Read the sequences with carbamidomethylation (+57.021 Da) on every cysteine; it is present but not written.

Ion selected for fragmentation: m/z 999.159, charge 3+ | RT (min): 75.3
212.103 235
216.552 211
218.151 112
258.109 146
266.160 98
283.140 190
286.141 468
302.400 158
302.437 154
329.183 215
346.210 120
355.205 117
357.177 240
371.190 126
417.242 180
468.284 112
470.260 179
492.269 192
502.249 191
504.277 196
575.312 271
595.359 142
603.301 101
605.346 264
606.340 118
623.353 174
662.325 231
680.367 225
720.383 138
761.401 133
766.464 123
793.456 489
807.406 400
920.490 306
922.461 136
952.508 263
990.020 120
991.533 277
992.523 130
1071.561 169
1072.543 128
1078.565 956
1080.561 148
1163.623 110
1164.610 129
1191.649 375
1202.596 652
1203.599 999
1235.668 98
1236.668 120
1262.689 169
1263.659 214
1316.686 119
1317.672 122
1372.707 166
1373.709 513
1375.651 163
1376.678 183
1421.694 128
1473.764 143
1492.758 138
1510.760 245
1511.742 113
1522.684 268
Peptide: VADALTN[Ammonia-loss]AVAHVDDM[Oxidation]PNALSALSDLHAHK, probability 65%; else something unlisted, probability 35%
Interpreted peaks:
1078.565,y10
286.141,b3
807.406,y7
1191.649,y11
920.490,y8
991.533,y9
1522.684,b15
605.346,y5
357.177,b4
329.183,a4
492.269,y4
283.140,int(PNA)
470.260,b5
1262.689,y12
1375.651,b14
258.109,int(ADA)
1473.764,y14
720.383,y6
371.190,int(ADAL)
355.205,y3
266.160,y2-18

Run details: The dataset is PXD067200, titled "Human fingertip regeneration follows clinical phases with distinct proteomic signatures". The sample was prepared from Homo sapiens. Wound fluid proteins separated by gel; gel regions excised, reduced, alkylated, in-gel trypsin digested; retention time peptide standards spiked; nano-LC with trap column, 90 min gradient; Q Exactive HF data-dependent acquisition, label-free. Sample conditions: material: wound fluid; clinical group: fingertip amputation wound; treatment: silicone finger cap. Enzyme: trypsin. These spectra were measured on Q Exactive HF.